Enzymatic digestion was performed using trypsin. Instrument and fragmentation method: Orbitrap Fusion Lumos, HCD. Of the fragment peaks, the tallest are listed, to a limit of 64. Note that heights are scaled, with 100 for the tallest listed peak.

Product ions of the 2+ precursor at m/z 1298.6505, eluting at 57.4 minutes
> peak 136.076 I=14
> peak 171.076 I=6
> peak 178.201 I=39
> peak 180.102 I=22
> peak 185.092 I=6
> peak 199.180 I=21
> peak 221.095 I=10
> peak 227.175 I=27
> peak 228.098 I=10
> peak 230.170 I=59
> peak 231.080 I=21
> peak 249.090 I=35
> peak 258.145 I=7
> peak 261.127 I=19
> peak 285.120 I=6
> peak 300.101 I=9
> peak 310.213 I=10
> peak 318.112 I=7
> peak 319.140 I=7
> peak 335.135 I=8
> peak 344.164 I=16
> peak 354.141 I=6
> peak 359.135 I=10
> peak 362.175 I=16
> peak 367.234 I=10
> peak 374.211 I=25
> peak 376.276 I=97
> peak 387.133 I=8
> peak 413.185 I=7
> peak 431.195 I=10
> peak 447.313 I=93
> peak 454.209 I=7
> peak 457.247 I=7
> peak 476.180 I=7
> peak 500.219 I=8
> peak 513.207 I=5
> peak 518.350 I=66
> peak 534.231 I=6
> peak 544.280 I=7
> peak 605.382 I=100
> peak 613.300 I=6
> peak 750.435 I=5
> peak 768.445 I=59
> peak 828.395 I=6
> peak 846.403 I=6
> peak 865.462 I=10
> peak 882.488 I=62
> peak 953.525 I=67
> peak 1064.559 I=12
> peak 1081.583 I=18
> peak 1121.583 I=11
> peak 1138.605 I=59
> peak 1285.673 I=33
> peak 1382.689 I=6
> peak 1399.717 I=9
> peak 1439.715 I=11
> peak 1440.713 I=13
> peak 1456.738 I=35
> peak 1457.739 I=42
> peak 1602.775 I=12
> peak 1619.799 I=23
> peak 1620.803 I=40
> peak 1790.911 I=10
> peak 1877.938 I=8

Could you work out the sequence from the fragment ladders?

Given a precursor m/z of 1298.6505 and a charge of 2+, the neutral mass equals 2595.286 Da.

Reading from the C-terminal end, the y series starts at water plus a proton (19.018):
y1 376.276: +357.258 = K(+229.16)
y2 447.313: +71.037 = A
y3 518.350: +71.037 = A
y4 605.382: +87.032 = S
y5 768.445: +163.063 = Y
y6 882.488: +114.043 = N
y7 953.525: +71.037 = A
y8 1081.583: +128.058 = Q
y9 1138.605: +57.022 = G
y10 1285.673: +147.068 = F
y11 1399.717: +114.044 = N
y12 1456.738: +57.021 = G
y13 1619.799: +163.061 = Y
Subtract the last y ion from the whole peptide (MH+): 976.49 = a stretch that the mass alone does not identify

b-ion ladder, read starting at the N-terminus, from a single proton (1.007):
b2 227.175: +226.168 = a mass that would fit L/I + L/I
b3 374.211: +147.036 = M(+15.99)

b 374.211 plus y 1619.799 differs from the neutral mass plus two protons by 603.29 = a stretch that the mass alone does not identify

Reading, N- to C-terminus: (226.168 Da)M[Oxidation](603.29 Da)YGNFGQANYSAAK[TMT6plex] (unresolved stretches are given as masses).

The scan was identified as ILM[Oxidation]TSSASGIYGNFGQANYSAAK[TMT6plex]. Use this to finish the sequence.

Gap 226.168 -> IL (226.168)
Gap 603.29 -> TSSASGI (603.286)
The whole peptide comes to 2595.284 Da, against 2595.286 measured.

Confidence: 99%
Peak assignments: 605.38: y4; 376.28: y1; 447.31: y2; 953.53: y7; 518.35: y3; 882.49: y6; 1138.61: y9; 230.17: cleaved tag; 768.45: y5; 1457.74: y12 iso1; 1620.80: y13 iso1; 249.09: internal M[Oxidation]T; 1456.74: y12; 1285.67: y10; 227.18: b2; 374.21: b3; 1619.80: y13; 199.18: a2; 231.08: internal M[Oxidation]T-H2O; 261.13: internal LM[Oxidation]; 1081.58: y8; 362.18: internal LM[Oxidation]T; 344.16: internal LM[Oxidation]T-H2O; 136.08: immonium Y; 1440.71: y12-NH3 iso1; 1064.56: y8-NH3; 1602.78: y13-NH3; 1439.72: y12-NH3; 1121.58: y9-NH3; 221.10: internal M[Oxidation]T-CO; 865.46: y6-NH3; 310.21: b3-CH4SO; 1399.72: y11; 335.14: internal YGN; 319.14: internal GNF; 457.25: b4-H2O; 258.15: internal SGI; 544.28: b5-H2O; 1382.69: y11-NH3; 846.40: b9-H2O; 750.44: y5-H2O